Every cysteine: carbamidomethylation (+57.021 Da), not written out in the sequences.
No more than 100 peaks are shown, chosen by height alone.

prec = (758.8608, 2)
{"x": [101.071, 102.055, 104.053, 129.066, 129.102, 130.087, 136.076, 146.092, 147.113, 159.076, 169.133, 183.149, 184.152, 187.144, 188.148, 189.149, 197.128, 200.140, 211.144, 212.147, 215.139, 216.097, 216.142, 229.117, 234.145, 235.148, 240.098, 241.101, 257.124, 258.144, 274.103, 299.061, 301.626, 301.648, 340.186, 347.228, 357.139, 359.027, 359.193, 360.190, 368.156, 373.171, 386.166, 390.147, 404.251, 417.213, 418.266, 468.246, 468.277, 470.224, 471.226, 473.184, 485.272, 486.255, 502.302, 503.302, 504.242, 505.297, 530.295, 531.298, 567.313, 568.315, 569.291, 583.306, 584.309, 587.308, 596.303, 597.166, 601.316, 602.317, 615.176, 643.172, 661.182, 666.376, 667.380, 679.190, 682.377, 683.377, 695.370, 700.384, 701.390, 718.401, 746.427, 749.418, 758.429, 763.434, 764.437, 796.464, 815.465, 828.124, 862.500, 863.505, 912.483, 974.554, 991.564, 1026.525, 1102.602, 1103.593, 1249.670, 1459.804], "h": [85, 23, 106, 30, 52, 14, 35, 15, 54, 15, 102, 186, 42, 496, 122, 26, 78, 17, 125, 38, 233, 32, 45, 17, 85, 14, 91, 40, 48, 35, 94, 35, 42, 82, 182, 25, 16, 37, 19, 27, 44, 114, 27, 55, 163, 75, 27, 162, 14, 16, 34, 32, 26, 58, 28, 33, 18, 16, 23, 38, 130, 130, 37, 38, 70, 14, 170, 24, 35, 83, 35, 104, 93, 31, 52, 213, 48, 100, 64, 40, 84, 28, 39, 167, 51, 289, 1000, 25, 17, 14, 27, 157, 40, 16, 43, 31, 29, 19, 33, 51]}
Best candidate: [Gln->pyro-Glu]-QFMTNYPFSTAVK (high, 90%)
Modifications: cyclisation to pyroglutamate on the N-terminus; Formula: C71H101N15O20S; Monoisotopic mass: 1515.7068 Da; Mass error: +0.2 ppm; Bonds covered: 7 of 12; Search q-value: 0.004; Source protein: Inactive serine protease 35 (prss35.S, A0A1L8G3L1); Taxon: Xenopus laevis; Precursor neutral mass: 1515.707 Da; Order not fixed by the main ion series: Q1-M3, P7-F8, T10-V12
Annotated peaks:
- immonium Q, 101.071
- immonium M, 104.053
- y_1-H2O, 129.102
- y_1-NH3, 130.087
- immonium Y, 136.076
- y_1, 147.113
- b_3, 390.147
- y_4, 418.266
- b_4-H2O, 473.184
- y_5, 505.297
- y_7, 749.418
- y_8, 912.483
- y_9, 1026.525

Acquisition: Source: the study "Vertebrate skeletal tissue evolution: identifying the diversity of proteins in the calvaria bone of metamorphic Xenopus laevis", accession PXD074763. The material is from Xenopus laevis. Experimental condition: material: calvaria bone (frontoparietal); time: stage NF60 (metamorphic tadpole). Digestion enzyme: trypsin. MS used: Q Exactive HF-X. Charge deconvolution was applied to those fragments whose charge was readable.